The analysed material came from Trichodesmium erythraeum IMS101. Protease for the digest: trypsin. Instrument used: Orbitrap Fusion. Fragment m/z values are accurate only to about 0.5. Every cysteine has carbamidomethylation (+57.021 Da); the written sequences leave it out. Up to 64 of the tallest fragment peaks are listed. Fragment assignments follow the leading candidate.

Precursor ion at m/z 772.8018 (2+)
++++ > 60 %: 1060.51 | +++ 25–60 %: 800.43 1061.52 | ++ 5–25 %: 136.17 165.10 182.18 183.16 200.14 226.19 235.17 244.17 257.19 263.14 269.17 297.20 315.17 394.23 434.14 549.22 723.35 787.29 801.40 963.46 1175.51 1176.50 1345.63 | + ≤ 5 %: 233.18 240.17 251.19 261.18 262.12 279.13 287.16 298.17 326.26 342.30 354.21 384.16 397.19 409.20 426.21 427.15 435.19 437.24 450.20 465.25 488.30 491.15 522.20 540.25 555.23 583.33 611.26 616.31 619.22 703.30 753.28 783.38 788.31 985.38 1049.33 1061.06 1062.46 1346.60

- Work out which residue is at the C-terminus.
  Y = tyrosine.

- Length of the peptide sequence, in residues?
  Its length is 16 residues.

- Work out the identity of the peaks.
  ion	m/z
y1 +Y	182.18
y5	616.31
b2 +EN	244.17
b3 +A	315.17
b6 +PAG	540.25
b7 +A	611.26
y2-18	279.13
y3-18	426.21
b2-18	226.19
b4-18	394.23
b5-18	465.25
b6-18	522.20
b15-18	1345.63
a3	287.16
a4	384.16
a7	583.33
a9	787.29
y2 or b3-18	297.20
immonium Y	136.17

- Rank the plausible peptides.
  ENAPAGAGM(+15.99)GGGDFDY
Chance of being right: 99%

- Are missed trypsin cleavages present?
  It has none.

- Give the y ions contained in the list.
  y1 and y5.

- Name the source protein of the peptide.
  Chaperonin GroEL 2 (groEL2, Q10WQ4), residues 529 to 544.